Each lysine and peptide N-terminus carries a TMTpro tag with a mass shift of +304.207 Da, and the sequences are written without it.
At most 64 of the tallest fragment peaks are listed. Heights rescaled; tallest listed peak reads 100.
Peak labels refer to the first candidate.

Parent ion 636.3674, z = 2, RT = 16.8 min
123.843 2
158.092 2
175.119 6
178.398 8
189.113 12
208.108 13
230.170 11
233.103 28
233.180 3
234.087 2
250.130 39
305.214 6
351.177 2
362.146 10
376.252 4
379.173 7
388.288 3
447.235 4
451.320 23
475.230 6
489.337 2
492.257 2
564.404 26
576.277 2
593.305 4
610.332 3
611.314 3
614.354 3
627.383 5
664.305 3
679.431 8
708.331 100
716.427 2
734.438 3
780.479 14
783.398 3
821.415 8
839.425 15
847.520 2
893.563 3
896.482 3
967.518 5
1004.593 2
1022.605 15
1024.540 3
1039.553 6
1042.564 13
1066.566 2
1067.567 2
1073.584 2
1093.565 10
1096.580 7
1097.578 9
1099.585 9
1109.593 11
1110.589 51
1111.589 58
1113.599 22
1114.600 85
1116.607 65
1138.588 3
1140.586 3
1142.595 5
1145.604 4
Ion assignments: y1+ +R (175.119); y7+ (783.398); y8+ +L (896.482); b1+ +A (376.252); b2+ +L (489.337); b5+ +GST (734.438); b6+ +L (847.520); y1-NH3+ (158.092); b5-H2O+ (716.427); cleaved tag (305.214)
Rank 1: ALGSTLSYR
Confidence in the match: 90%
Explained intensity: 4%
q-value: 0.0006
Neutral mass: 1270.720 Da

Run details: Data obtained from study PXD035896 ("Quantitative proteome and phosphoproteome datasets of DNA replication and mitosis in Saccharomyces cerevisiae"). Taxonomy: Saccharomyces cerevisiae. The study profiles proteome and phosphoproteome changes during S-phase progression and mitotic arrest in budding yeast. Triplicate cultures were synchronized in G1 with alpha factor and released into fresh medium (harvested at 30 and 40 min, early and late S-phase) or into nocodazole (harvested at 90 min, mitotic arrest). Samples were multiplexed with TMT isobaric tags. Recorded for this sample: strain: W303; material: cells; genotype: wild type; medium: YEPD (yeast extract, peptone, glucose); method: TMT isobaric labelling. Peptides were produced with trypsin as the protease. Fragmentation type: HCD.